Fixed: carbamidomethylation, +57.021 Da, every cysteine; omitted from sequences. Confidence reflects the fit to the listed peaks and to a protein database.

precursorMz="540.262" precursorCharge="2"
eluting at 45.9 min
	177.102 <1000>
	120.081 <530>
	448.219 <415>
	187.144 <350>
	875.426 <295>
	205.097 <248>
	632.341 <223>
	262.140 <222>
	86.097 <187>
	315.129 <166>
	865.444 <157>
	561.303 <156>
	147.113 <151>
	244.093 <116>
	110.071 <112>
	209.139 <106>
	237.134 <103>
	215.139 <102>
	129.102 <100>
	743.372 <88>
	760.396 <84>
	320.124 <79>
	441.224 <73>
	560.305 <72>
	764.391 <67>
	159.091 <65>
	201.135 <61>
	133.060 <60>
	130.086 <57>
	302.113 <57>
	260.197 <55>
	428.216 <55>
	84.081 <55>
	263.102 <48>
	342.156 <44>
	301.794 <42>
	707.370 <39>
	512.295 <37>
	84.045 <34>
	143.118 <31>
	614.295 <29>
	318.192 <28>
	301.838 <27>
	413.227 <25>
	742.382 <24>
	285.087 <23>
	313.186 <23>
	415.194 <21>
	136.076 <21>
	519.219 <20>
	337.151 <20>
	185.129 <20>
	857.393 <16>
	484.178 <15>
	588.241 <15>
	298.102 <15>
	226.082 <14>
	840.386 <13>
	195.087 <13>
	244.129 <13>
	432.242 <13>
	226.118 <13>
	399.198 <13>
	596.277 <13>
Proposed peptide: GFDQAIWDK 0.99
Modified residues: none | Formula: C50H70N12O15 | Intensity explained: 71% | Protein match: DDHD domain-containing protein (SMACR_08800, A0A8S8ZF57) | Protein positions: 519-527 | Protein's organism: Sordaria macrospora | Neutral mass: 1078.509 Da | Residues the ladder does not order: G1-F2
Marked peaks: 177.102 is a2 | 120.081 is imm F | 448.219 is y3 | 875.426 is y7 | 205.097 is b2 | 632.341 is y5 | 262.140 is y2 | 86.097 is imm L/I | 315.129 is int(DQA) | 561.303 is y4 | 147.113 is y1 | 244.093 is int(DQ) | 129.102 is y1-H2O | 743.372 is y6-NH3 | 760.396 is y6 | 320.124 is b3 | 159.091 is imm W | 130.086 is y1-NH3 | 302.113 is b3-H2O | 428.216 is int(DQAI) | 84.081 is imm K-NH3 | 263.102 is int(FD) | 84.045 is imm Q-NH3 | 614.295 is b6-H2O | 742.382 is y6-H2O | 313.186 is int(QAI) | 519.219 is b5 | 185.129 is int(AI) | 244.129 is y2-H2O

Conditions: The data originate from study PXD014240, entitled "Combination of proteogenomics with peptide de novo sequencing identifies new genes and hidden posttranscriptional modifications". The sample was obtained from Sordaria macrospora. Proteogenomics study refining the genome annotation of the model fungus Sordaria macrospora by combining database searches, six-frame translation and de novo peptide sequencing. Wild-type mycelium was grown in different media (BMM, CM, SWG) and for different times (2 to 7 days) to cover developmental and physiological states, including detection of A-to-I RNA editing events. Recorded for this sample: strain: R19027 (wild type); genotype: wild type; genome: PRJNA391581; material: mycelium; time: 7 days; medium: BMM liquid medium; method: trypsin digestion, pH 8. Enzymatic digestion was performed using trypsin.